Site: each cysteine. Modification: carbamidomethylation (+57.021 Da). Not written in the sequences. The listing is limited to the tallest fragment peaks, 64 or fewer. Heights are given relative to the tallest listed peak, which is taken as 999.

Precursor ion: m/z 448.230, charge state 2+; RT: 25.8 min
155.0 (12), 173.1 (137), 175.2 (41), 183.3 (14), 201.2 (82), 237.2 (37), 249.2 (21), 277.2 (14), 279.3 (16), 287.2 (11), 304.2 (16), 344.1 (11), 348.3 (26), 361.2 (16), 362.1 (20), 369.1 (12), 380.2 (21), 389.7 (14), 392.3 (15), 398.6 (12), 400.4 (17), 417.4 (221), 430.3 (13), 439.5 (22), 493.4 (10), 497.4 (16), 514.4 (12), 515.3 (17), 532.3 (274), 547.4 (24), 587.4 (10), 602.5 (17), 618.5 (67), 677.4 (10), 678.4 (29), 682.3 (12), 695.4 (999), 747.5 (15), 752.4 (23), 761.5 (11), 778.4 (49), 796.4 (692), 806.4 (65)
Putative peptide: VTYDLER
Certainty: confident
PTMs: none | Molecular formula: C39H62N10O14 | Monoisotopic mass: 894.4447 Da | Bonds covered: 5 of 6 | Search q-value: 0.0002
Peak identities: 175.2 y1, 417.4 y3, 532.3 y4, 695.4 y5, 348.3 y5++, 796.4 y6, 201.2 b2, 678.4 y5-NH3, 778.4 y6-H2O, 173.1 a2, 439.5 precursor-H2O++

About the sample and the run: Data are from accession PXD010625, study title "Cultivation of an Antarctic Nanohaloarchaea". The sample: run type: fraction series; organism: Candidatus Nanohaloarchaeum antarcticus with Halorubrum lacusprofundi (enrichment co-culture); material: cells (whole cell protein extract); extract: SDS-PAGE gel slice, in-gel trypsin digest; fraction: gel slice 52-95 kDa. Proteolysis: trypsin. Measurements were performed with Orbitrap Fusion Lumos as the instrument. Fragment masses are of low resolution, good to about 0.5 m/z.